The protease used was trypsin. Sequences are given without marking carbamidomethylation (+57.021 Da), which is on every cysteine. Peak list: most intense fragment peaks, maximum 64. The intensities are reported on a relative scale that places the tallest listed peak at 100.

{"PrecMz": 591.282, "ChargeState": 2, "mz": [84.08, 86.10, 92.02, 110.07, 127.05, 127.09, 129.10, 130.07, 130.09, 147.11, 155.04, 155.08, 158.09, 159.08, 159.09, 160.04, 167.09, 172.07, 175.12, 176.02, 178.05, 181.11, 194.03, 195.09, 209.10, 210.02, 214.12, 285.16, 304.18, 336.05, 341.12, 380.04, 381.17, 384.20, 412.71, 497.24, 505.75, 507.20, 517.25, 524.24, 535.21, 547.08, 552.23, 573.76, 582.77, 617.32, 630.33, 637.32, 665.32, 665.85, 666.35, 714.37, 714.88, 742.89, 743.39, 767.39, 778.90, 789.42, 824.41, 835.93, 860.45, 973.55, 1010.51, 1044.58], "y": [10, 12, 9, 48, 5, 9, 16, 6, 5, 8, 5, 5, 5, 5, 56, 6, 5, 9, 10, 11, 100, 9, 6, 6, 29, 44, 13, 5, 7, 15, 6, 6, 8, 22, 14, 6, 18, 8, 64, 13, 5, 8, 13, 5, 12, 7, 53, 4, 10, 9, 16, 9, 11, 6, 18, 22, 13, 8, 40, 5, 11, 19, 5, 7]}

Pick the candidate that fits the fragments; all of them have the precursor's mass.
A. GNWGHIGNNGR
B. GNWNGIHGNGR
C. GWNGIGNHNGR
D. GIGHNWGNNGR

Which one? A, GNWGHIGNNGR. b and y ions matched to peaks: 11 for A, 6 for B, 5 for C and 3 for D.

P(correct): 99%
Peaks accounted for: 175.12: y1+, 517.25: y5+, 630.33: y6+, 767.39: y7+, 384.20: y7++, 824.41: y8+, 412.71: y8++, 505.75: y9++, 172.07: b2+, 552.23: b5+, 665.32: b6+, 158.09: y1-NH3+, 497.24: y9-NH3++, 155.04: b2-NH3+, 341.12: b3-NH3+, 535.21: b5-NH3+, 524.24: a5+, 637.32: a6+, 582.77: prec-NH3++, 167.09: int. GH-CO, 195.09: int. GH, 285.16: int. IGN, 381.17: int. WGH, 86.10: imm L/I, 110.07: imm H, 159.09: imm W